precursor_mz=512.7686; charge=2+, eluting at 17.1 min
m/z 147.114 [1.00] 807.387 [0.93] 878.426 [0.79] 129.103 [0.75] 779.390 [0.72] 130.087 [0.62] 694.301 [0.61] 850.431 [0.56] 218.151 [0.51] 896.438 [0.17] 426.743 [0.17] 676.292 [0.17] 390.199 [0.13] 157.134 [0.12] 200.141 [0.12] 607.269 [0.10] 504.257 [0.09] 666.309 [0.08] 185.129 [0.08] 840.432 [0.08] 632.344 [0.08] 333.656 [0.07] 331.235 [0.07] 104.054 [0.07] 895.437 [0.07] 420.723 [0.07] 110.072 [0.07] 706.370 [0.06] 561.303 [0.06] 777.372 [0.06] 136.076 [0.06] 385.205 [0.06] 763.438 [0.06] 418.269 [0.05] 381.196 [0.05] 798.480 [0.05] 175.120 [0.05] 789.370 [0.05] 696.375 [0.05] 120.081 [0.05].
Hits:
1. GDRFMSLAK [secure]
Mods: none
Chemical formula: C44H73N13O13S
Theoretical neutral mass: 1023.5172 Da
Precursor neutral mass: 1023.523 Da
Specificity: one end was not made by the enzyme
Assignments:
  104.054 immonium M
  120.081 immonium F
  129.103 y1-H2O
  130.087 y1-NH3
  147.114 y1
  157.134 internal LA-CO
  185.129 internal LA
  200.141 y2-H2O
  218.151 y2
  331.235 y3
  418.269 y4
  426.743 y7++
  504.257 precursor-NH3++
  607.269 b5
  666.309 a6
  676.292 b6-H2O
  694.301 b6
  696.375 y6
  779.390 a7
  789.370 b7-H2O
  807.387 b7
  850.431 a8
  878.426 b8

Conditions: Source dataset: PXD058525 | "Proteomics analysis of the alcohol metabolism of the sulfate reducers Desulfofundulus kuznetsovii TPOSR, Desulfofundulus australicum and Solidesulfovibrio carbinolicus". Conditions of this sample: material: cells; genotype: wild type; treatment: electron donor: ethanol; dose: 20 mM; medium: sulfate basal medium with cobalt and vitamin B12; time: mid-exponential phase. Digestion: trypsin. Run on Orbitrap Exploris 480, fragmented with HCD.